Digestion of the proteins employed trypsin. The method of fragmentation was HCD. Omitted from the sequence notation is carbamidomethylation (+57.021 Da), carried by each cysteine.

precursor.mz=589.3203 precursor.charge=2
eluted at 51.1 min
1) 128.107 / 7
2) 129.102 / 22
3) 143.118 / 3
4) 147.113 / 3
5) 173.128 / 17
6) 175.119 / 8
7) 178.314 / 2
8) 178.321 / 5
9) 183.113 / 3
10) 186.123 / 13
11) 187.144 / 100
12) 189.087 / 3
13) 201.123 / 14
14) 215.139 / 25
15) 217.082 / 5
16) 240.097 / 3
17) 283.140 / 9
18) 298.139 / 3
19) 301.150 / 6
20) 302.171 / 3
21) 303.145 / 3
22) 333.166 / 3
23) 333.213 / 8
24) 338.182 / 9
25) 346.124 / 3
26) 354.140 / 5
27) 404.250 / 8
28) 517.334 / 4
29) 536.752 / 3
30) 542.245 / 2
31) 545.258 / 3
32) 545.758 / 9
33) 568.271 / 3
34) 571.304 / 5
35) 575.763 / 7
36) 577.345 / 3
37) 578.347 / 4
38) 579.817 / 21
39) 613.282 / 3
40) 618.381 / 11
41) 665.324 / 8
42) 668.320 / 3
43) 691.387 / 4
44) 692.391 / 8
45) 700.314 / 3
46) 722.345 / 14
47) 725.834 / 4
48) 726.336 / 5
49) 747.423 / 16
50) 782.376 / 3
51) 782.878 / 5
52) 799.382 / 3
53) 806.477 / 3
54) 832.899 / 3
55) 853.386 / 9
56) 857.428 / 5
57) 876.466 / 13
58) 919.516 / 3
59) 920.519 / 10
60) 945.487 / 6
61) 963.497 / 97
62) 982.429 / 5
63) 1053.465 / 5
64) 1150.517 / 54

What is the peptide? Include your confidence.
TLSEETLASVK (99%)

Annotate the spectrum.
[(147.113, "y_1"), (333.213, "y_3"), (404.250, "y_4"), (517.334, "y_5"), (618.381, "y_6"), (747.423, "y_7"), (876.466, "y_8"), (963.497, "y_9"), (215.139, "b_2"), (302.171, "b_3"), (129.102, "y_1-H2O"), (945.487, "y_9-H2O"), (542.245, "b_5-H2O"), (187.144, "a_2"), (173.128, "internal-LS-CO"), (183.113, "internal-LS-H2O"), (189.087, "internal-SE-CO"), (201.123, "internal-LS"), (217.082, "internal-SE"), (346.124, "internal-SEE")]

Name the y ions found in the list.
y1, y3, y4, y5, y6, y7, y8 and y9.

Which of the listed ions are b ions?
b2 and b3.

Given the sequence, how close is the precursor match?
The theoretical value, m/z 589.3192, yields a relative error of +1.9 ppm.

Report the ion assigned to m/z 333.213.
The m/z 333.213 peak is y_3, meaning the last 3 residues (SVK), charge 1+.